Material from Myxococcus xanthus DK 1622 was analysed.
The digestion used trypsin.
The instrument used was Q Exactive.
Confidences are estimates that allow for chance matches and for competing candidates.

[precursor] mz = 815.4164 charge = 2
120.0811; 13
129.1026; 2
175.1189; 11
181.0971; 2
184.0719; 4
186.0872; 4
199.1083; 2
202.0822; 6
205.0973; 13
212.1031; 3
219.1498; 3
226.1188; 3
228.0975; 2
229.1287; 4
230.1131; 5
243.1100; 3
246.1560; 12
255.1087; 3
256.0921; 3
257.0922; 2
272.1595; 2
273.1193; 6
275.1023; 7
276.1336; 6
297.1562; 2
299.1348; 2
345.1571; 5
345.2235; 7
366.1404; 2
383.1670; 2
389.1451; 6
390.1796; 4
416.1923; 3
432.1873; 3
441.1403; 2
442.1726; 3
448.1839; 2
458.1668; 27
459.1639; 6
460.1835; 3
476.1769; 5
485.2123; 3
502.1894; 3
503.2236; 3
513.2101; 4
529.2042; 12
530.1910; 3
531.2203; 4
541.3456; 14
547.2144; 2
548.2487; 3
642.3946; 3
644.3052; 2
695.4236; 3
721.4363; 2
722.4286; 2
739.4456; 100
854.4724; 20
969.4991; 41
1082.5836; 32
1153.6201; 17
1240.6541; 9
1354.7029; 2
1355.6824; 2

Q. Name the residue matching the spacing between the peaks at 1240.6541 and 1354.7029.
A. The match is asparagine (N): gap 114.0488, residue mass 114.0429.

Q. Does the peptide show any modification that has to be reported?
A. No reportable modification.

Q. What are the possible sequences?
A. FGANSAIDDPTPVVAR
Match confidence: 0.99

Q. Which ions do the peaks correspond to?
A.
ion	m/z
Imm-F	120.0811
y_1	175.1189
internal PT-H2O	181.0971
internal NS-H2O	184.0719
internal AN	186.0872
internal PT	199.1083
internal NS	202.0822
b_2	205.0973
y_2-NH3	229.1287
internal GAN	243.1100
y_2	246.1560
internal ANS-H2O	255.1087
internal SAI	272.1595
internal ANS	273.1193
b_3	276.1336
y_3	345.2235
b_4	390.1796
b_5-NH3	460.1835
b_6-NH3	531.2203
y_5	541.3456
b_6	548.2487
y_6	642.3946
b_7-NH3	644.3052
y_7-H2O	721.4363
y_7	739.4456
y_8	854.4724
y_9	969.4991
y_10	1082.5836
y_11	1153.6201
y_12	1240.6541
y_13	1354.7029

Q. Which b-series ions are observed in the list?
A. b2, b3, b4 and b6.